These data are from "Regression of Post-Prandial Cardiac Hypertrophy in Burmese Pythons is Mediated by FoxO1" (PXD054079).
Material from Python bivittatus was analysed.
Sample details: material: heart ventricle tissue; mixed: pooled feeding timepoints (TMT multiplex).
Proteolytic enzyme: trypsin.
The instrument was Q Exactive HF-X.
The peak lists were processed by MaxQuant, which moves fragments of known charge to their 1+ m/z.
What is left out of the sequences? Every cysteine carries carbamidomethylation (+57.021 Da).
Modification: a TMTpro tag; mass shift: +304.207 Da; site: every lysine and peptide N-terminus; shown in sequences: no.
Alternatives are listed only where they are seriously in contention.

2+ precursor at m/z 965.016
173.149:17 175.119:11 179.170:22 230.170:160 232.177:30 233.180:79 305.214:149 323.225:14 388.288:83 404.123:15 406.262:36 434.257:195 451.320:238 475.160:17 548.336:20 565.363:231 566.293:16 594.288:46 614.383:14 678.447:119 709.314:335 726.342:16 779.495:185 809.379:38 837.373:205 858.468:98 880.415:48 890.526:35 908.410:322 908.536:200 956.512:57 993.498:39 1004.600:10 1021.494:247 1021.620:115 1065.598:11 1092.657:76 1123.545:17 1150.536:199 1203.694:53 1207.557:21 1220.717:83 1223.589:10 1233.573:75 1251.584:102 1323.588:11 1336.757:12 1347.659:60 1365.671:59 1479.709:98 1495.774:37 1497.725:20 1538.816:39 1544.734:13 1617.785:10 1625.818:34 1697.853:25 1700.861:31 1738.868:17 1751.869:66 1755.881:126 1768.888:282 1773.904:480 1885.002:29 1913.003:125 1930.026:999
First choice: ECDQAIETLNK
How sure: firm
Other candidates: none found
PTMs: only the fixed ones | Share of listed intensity explained: 52% | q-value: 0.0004 | Taxon: Python bivittatus | Neutral mass: 1928.017 Da | Stretches of unproven order: none
Assignments: y(1) (451.320), y(2) (565.363), y(3) (678.447), y(4) (779.495), y(5) (908.536), y(6) (1021.620), y(7) (1092.657), y(8) (1220.717), y(10) (1495.774), b(1) (434.257), b(2) (594.288), b(3) (709.314), b(4) (837.373), b(5) (908.410), b(6) (1021.494), b(7) (1150.536), b(8) (1251.584), y(2)-17 (548.336), y(5)-18 (890.526), y(6)-17 (1004.600), y(8)-17 (1203.694), b(8)-18 (1233.573), a(1) (406.262), a(2) (566.293), a(4) (809.379), a(5) (880.415), a(6) (993.498), a(8) (1223.589), int CDQ (404.123), int CDQA (475.160), cleaved tag (305.214)